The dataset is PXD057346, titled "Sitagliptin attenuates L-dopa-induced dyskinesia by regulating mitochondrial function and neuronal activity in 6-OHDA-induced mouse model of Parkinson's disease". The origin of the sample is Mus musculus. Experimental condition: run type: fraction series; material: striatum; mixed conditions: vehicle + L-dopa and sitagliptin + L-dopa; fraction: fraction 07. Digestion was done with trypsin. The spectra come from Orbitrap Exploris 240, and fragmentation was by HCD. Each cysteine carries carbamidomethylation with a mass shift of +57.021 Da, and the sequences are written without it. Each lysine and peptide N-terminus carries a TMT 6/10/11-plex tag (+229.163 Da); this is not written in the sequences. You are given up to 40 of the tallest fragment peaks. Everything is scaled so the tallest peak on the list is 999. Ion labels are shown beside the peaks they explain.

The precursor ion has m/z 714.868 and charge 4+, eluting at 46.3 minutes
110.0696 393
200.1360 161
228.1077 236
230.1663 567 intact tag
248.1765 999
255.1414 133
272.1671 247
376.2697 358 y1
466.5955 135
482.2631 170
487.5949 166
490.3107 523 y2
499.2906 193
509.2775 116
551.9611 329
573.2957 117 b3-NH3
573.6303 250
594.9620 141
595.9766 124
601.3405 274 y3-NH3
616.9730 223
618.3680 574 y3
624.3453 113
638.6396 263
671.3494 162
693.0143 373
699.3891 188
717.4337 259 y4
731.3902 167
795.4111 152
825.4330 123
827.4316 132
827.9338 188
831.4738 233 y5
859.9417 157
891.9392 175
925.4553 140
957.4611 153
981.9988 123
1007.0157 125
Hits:
1. GRM(ox)SMKEVDEQM(ox)LNVQNK 0.40
2. GRM(ox)SM(ox)KEVDEQMLNVQNK 0.35
3. GRMSM(ox)KEVDEQM(ox)LNVQNK 0.10
The doubt is over which residue is modified.
Neutral mass: 2855.443 Da